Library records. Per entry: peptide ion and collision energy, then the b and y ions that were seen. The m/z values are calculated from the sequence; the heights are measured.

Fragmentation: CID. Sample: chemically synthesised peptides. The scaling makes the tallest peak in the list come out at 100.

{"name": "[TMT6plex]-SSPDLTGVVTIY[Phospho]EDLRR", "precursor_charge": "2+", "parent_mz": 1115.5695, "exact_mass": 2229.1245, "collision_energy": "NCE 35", "peakList": [[317.202, 4, "b1"], [331.220, 3, "y2"], [404.234, 12, "b2"], [444.304, 19, "y3"], [501.287, 5, "b3"], [559.331, 10, "y4"], [573.271, 2, "y8^2"], [616.314, 100, "b4"], [622.805, 3, "y9^2"], [672.340, 4, "y10^2"], [688.374, 9, "y5"], [700.850, 4, "y11^2"], [729.398, 14, "b5"], [751.374, 2, "y12^2"], [807.916, 8, "y13^2"], [830.446, 21, "b6"], [865.430, 9, "y14^2"], [887.467, 21, "b7"], [913.956, 12, "y15^2"], [931.403, 23, "y6"], [957.472, 14, "y16^2"], [986.536, 31, "b8"], [1028.514, 27, "b16^2"], [1044.487, 42, "y7"], [1085.604, 72, "b9"], [1145.535, 28, "y8"], [1186.652, 11, "b10"], [1244.604, 24, "y9"], [1299.736, 17, "b11"], [1343.672, 9, "y10"], [1400.693, 18, "y11"], [1501.741, 12, "y12"], [1542.765, 7, "b12"], [1614.825, 66, "y13"], [1671.808, 11, "b13"], [1729.852, 5, "y14"], [1786.835, 25, "b14"], [1826.905, 10, "y15"], [1899.919, 3, "b15"], [1913.937, 4, "y16"]]}

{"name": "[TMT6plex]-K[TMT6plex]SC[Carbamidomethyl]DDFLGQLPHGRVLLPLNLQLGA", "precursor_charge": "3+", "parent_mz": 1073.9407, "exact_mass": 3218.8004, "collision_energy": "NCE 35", "peakList": [[475.263, 2, "b4^2"], [532.776, 3, "b5^2"], [587.428, 1, "b1"], [662.852, 5, "b7^2"], [691.363, 1, "b8^2"], [755.392, 12, "b9^2"], [799.480, 11, "y15^2"], [811.934, 13, "b10^2"], [825.483, 13, "y8"], [860.461, 2, "b11^2"], [928.990, 4, "b12^2"], [938.567, 6, "y9"], [949.518, 6, "b4"], [957.501, 2, "b13^2"], [1005.105, 2, "y19^2"], [1035.551, 5, "b14^2"], [1051.651, 4, "y10"], [1064.545, 2, "b5"], [1085.086, 4, "b15^2"], [1136.152, 1, "y21^2"], [1141.628, 26, "b16^2"], [1198.170, 100, "b17^2"], [1303.238, 3, "b19^2"], [1324.697, 1, "b7"], [1360.260, 10, "b20^2"], [1363.842, 2, "y13"], [1416.802, 11, "b21^2"], [1480.831, 3, "b22^2"], [1509.777, 2, "b9"], [1597.954, 4, "y15"], [1622.861, 3, "b10"]]}

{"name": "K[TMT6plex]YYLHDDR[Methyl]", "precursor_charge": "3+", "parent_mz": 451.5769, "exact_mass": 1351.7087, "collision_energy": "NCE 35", "peakList": [[189.135, 19, "y1"], [261.168, 1, "b2^2"], [278.627, 74, "y4^2"], [304.162, 43, "y2"], [335.169, 30, "y5^2"], [342.700, 6, "b3^2"], [399.242, 9, "b4^2"], [416.701, 31, "y6^2"], [419.188, 54, "y3"], [467.771, 23, "b5^2"], [498.233, 3, "y7^2"], [521.328, 68, "b2"], [525.284, 39, "b6^2"], [556.247, 100, "y4"], [582.798, 36, "b7^2"], [669.331, 30, "y5"], [684.392, 69, "b3"], [797.476, 35, "b4"], [832.395, 5, "y6"]]}

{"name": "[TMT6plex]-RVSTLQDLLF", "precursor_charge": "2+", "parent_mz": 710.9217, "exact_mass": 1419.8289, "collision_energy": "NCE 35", "peakList": [[279.170, 2, "y2"], [386.271, 2, "b1"], [457.785, 7, "b6^2"], [507.281, 2, "y4"], [515.298, 86, "b7^2"], [571.840, 54, "b8^2"], [572.372, 48, "b3"], [628.382, 100, "b9^2"], [786.503, 3, "b5"], [914.562, 3, "b6"], [1029.589, 5, "b7"], [1142.673, 8, "b8"], [1255.757, 1, "b9"]]}

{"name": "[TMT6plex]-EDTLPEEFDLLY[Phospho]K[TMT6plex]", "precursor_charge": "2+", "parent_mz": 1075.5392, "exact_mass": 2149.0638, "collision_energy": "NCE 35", "peakList": [[359.213, 7, "b1"], [376.276, 12, "y1"], [474.240, 47, "b2"], [575.287, 30, "b3"], [619.305, 18, "y2"], [688.371, 68, "b4"], [731.857, 4, "y9^2"], [732.389, 17, "y3"], [785.424, 3, "b5"], [788.399, 2, "y10^2"], [838.923, 2, "y11^2"], [845.474, 68, "y4"], [896.436, 3, "y12^2"], [914.467, 20, "b6"], [960.500, 17, "y5"], [1043.509, 59, "b7"], [1107.569, 22, "y6"], [1190.578, 12, "b8"], [1236.611, 6, "y7"], [1305.605, 54, "b9"], [1365.654, 12, "y8"], [1418.689, 10, "b10"], [1462.707, 100, "y9"], [1531.773, 12, "b11"], [1575.791, 8, "y10"], [1676.839, 28, "y11"], [1774.803, 6, "b12"], [1791.865, 5, "y12"]]}

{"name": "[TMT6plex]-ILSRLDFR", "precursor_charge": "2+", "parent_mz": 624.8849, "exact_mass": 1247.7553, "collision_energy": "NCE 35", "peakList": [[322.187, 73, "y2"], [343.254, 3, "b1"], [397.219, 4, "y6^2"], [456.338, 1, "b2"], [464.295, 5, "b6^2"], [537.829, 3, "b7^2"], [699.471, 1, "b4"], [906.516, 5, "y7"], [927.582, 100, "b6"], [1074.651, 2, "b7"]]}

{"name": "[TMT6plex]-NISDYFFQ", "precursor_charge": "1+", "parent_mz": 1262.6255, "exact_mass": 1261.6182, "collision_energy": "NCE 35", "peakList": [[457.297, 9, "b2"], [544.329, 6, "b3"], [659.356, 89, "b4"], [822.419, 48, "b5"], [969.488, 93, "b6"], [1116.556, 100, "b7"]]}

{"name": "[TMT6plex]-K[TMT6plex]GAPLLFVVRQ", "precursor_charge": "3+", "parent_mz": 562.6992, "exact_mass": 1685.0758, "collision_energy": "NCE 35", "peakList": [[294.218, 2, "b1^2"], [322.728, 8, "b2^2"], [358.247, 20, "b3^2"], [402.246, 2, "y3"], [406.773, 4, "b4^2"], [463.315, 17, "b5^2"], [486.305, 1, "y8^2"], [501.314, 4, "y4"], [519.857, 100, "b6^2"], [521.824, 2, "y9^2"], [593.392, 18, "b7^2"], [642.926, 24, "b8^2"], [644.450, 3, "b2"], [648.383, 12, "y5"], [692.460, 7, "b9^2"], [715.487, 5, "b3"], [761.467, 11, "y6"], [770.511, 2, "b10^2"], [874.551, 2, "y7"], [971.604, 14, "y8"], [1099.662, 2, "y10"]]}

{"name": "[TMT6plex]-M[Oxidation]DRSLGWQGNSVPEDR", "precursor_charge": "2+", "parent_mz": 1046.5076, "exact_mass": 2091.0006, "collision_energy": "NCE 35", "peakList": [[516.241, 17, "y4"], [800.895, 100, "y14^2"], [959.452, 33, "b15^2"], [1802.869, 17, "b14"], [1917.896, 83, "b15"]]}

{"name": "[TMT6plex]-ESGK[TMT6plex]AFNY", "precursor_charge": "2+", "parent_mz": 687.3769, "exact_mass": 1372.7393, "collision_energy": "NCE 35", "peakList": [[296.124, 1, "y2"], [359.213, 21, "b1"], [430.766, 21, "b4^2"], [446.245, 9, "b2"], [466.284, 35, "b5^2"], [503.266, 4, "b3"], [508.274, 1, "y7^2"], [539.818, 67, "b6^2"], [596.840, 100, "b7^2"], [860.524, 5, "b4"], [871.488, 4, "y5"], [928.509, 13, "y6"], [931.561, 5, "b5"], [1015.541, 44, "y7"], [1078.630, 4, "b6"]]}

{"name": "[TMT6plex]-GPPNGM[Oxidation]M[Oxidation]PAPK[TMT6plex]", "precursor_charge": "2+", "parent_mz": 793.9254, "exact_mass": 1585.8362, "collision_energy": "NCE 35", "peakList": [[473.328, 100, "y2"], [641.418, 67, "y4"], [650.833, 67, "y10^2"], [1114.522, 33, "b9"]]}

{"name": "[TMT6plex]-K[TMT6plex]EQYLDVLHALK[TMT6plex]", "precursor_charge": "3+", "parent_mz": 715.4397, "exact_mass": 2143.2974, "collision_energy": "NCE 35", "peakList": [[349.232, 21, "y4^2"], [358.739, 6, "b2^2"], [376.276, 29, "y1"], [405.774, 5, "y5^2"], [422.768, 4, "b3^2"], [455.308, 10, "y6^2"], [489.360, 54, "y2"], [504.300, 7, "b4^2"], [560.397, 74, "y3"], [569.363, 4, "y8^2"], [587.428, 4, "b1"], [618.355, 100, "b6^2"], [650.895, 1, "y9^2"], [667.890, 71, "b7^2"], [697.456, 62, "y4"], [724.432, 53, "b8^2"], [779.446, 10, "y11^2"], [792.961, 3, "b9^2"], [810.540, 13, "y5"], [828.480, 32, "b10^2"], [844.529, 2, "b3"], [885.022, 12, "b11^2"], [909.608, 14, "y6"], [1007.593, 1, "b4"], [1024.635, 4, "y7"], [1120.677, 3, "b5"], [1137.719, 2, "y8"], [1235.704, 9, "b6"], [1334.772, 6, "b7"], [1447.856, 15, "b8"]]}